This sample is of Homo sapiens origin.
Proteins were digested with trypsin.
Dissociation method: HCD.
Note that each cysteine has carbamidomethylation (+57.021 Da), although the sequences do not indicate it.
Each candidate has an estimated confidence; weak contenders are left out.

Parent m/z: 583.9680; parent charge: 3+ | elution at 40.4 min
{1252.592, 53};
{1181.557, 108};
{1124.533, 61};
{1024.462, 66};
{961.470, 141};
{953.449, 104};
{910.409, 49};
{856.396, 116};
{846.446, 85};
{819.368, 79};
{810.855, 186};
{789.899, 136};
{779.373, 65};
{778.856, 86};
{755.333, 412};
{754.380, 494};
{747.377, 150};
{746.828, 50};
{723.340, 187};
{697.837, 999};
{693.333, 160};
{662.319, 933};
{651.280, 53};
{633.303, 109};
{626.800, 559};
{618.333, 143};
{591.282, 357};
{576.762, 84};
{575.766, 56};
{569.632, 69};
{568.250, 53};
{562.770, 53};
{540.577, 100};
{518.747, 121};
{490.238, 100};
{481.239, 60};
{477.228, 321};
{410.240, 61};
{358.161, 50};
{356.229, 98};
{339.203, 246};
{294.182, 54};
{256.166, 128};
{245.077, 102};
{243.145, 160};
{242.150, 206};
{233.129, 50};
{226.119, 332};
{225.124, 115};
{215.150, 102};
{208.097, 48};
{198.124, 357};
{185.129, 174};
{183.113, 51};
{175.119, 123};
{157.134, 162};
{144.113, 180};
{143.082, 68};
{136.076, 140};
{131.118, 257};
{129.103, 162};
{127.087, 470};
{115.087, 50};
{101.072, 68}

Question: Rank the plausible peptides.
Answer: {"[Carbamyl]-KALAAAGYDVEKNNSR": "99%"}

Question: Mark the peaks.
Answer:
175.12	y1+
490.24	y4+
618.33	y5+
747.38	y6+
846.45	y7+
961.47	y8+
481.24	y8++
1124.53	y9+
562.77	y9++
1181.56	y10+
591.28	y10++
1252.59	y11+
626.80	y11++
662.32	y12++
697.84	y13++
754.38	y14++
789.90	y15++
243.15	b2+
356.23	b3+
226.12	b2-NH3+
339.20	b3-NH3+
410.24	b4-NH3+
144.11	a1+
215.15	a2+
115.09	internal AA-CO
143.08	internal AA
157.13	internal AL-CO
185.13	internal AL
256.17	internal ALA
136.08	imm(Y)

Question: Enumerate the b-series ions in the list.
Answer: b2 and b3.

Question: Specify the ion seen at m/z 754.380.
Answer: You are looking at y14++ at m/z 754.380, which corresponds to the last 14 residues (LAAAGYDVEKNNSR), charge 2+.

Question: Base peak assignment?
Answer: The ion at m/z 697.837 is y13++, corresponding to the last 13 residues (AAAGYDVEKNNSR), charge 2+.